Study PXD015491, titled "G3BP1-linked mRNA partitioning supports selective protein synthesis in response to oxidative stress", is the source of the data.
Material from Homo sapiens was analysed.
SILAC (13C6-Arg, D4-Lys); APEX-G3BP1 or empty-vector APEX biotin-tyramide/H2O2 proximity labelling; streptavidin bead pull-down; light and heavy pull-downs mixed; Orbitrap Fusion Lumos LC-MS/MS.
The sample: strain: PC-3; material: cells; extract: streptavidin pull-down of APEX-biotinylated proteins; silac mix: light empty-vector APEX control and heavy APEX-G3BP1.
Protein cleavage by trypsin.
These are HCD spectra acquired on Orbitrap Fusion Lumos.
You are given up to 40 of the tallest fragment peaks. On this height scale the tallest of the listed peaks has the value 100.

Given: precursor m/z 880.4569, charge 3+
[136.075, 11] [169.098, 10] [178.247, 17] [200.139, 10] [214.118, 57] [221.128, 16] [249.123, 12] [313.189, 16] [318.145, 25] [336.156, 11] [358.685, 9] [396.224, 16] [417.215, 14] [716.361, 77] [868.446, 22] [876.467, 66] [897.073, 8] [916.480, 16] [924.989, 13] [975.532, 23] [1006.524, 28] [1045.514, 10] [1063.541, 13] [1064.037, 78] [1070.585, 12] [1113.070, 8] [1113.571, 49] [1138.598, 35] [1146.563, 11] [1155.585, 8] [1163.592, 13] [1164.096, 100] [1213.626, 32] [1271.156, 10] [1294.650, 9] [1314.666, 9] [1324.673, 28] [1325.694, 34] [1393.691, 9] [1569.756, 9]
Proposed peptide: VNVTVDYIR(+10)PASPATETVPAFSER(+10)
How sure: 99%
Modified residues: a heavy SILAC label on R9 and a heavy SILAC label on R24; Elemental formula: C104[13C]12H183N23[15N]8O38; Calculated monoisotopic mass: 2638.3506 Da; Error: -0.6 ppm; Bond coverage: 14 of 23; Organism: Homo sapiens; Measured neutral mass: 2638.349 Da; Order not fixed by the main ion series: V1-N2, P10-S12, P13-A14, T17-V18, P19-S22, E23-R24
Annotated peaks: y(6) (716.361), y(6)++ (358.685), y(8) (916.480), y(9) (1045.514), y(10) (1146.563), y(12) (1314.666), y(15) (1569.756), y(16)++ (868.446), y(17)++ (924.989), y(18)++ (1006.524), y(19)++ (1064.037), y(20)++ (1113.571), y(21)++ (1164.096), y(22)++ (1213.626), b(2) (214.118), b(3) (313.189), b(9) (1070.585), b(12) (1325.694), b(22)++ (1163.592), y(21)-NH3++ (1155.585), b(4)-H2O (396.224), int(PA) (169.098), Imm-Y (136.075)